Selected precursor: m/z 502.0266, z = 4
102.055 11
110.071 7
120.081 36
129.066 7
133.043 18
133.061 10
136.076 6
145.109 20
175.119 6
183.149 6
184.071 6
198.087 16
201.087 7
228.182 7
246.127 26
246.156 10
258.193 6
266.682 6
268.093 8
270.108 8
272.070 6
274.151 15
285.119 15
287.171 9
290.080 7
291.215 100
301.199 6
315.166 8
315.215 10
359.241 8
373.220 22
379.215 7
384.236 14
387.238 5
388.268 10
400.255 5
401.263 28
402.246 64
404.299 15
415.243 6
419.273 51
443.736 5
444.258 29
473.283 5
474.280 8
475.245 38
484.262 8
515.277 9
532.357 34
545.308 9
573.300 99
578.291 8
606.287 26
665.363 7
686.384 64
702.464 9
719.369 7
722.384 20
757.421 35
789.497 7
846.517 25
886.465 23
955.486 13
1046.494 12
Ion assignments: {"291.215": "y1 +K(itraq4)", "419.273": "y2 +Q", "532.357": "y3 +I", "266.682": "y3^2", "702.464": "y5 +GL", "789.497": "y6 +S", "846.517": "y7 +G", "274.151": "b1 +(itraq4)-E", "373.220": "b2 +V", "444.258": "b3 +A", "573.300": "b4 +E", "686.384": "b5 +L", "757.421": "b6 +A", "886.465": "b7 +E", "1046.494": "b8 +C(cam)", "401.263": "y2-18", "402.246": "y2-17", "246.156": "a1", "545.308": "a4", "201.087": "internal AE", "272.070": "internal EC(cam)-18", "290.080": "internal EC(cam)", "315.166": "internal IGSG", "102.055": "imm(E)", "133.043": "imm(C(cam))", "145.109": "cleaved tag"}
Ranked matches:
#1 (itraq4)-EVAELAEC(cam)IGSGLIQK(itraq4) (prob. 99%)
Mods: an iTRAQ 4-plex tag on the N-terminus, carbamidomethylation on C8 and an iTRAQ 4-plex tag on K16
Error: -1.6 ppm
Bond coverage: 14 of 15
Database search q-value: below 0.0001
From protein: Long-chain-fatty-acid--CoA ligase 1 (Acsl1, P41216)
Species: Mus musculus
Measured neutral mass: 2004.077 Da
Stretches of unproven order: G12-L13

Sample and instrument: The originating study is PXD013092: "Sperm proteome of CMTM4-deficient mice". Sample species: Mus musculus. Conditions of this sample: material: sperm; itraq mix: Cmtm4 knockout and wild type. The digest was prepared with trypsin. Spectrometer: Q Exactive.